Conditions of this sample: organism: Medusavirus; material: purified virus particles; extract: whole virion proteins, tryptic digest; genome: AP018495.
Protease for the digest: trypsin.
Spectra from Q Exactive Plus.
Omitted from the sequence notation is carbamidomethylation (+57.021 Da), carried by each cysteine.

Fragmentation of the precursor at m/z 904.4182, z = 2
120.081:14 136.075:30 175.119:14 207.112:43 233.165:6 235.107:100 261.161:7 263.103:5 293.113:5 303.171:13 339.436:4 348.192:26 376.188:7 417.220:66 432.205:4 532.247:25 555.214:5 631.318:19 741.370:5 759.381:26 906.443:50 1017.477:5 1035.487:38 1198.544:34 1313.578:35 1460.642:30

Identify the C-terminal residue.
Arginine, i.e. R.

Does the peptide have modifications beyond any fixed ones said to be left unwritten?
No, none to report.

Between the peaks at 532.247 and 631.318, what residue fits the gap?
A residue mass of 99.068, that of valine (V), matches the observed gap of 99.071.

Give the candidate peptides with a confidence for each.
YAIFDYEFQVDGGQR (confidence 99%)

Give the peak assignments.
235.107 b(2) | 417.220 y(4) | 906.443 y(8) | 207.112 a(2) | 1035.487 y(9) | 1313.578 y(11) | 1198.544 y(10) | 136.075 Imm-Y | 1460.642 y(12) | 348.192 b(3) | 759.381 y(7) | 532.247 y(5) | 631.318 y(6) | 120.081 Imm-F | 175.119 y(1) | 376.188 internal IFD | 261.161 internal IF | 233.165 internal IF-CO | 293.113 internal YE | 263.103 internal FD | 741.370 y(7)-H2O | 1017.477 y(9)-H2O